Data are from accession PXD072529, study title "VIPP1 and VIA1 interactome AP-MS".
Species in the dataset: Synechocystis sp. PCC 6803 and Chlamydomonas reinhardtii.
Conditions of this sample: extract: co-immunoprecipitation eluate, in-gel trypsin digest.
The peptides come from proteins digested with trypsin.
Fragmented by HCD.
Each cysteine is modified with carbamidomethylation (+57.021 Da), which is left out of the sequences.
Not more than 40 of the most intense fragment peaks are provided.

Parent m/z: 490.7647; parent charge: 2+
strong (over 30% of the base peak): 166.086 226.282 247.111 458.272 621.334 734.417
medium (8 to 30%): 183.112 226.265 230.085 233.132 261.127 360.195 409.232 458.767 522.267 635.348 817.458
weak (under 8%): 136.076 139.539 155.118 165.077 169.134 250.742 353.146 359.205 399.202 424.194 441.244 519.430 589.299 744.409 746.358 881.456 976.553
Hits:
- VM[Oxidation]LYPSRV [0.99]
Modified residues: oxidation on M2; Elemental formula: C44H73N11O12S; Theoretical neutral mass: 979.5161 Da; Share of listed intensity explained: 56%; Cleavages seen: 4 of 7; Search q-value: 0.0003; Taxon: Chlamydomonas reinhardtii; Precursor neutral mass: 979.515 Da; Order not fixed by the main ion series: P5-V8
Assigned peaks:
mz,ion
136.076,imm Y
183.112,b2-CH4SO
233.132,internal M[Oxidation]L-CO
247.111,b2
261.127,internal M[Oxidation]L
359.205,y6-NH3++
360.195,b3
441.244,y4-NH3
458.272,y4
458.767,prec-CH4SO++
621.334,y5
734.417,y6
817.458,y7-CH4SO
881.456,y7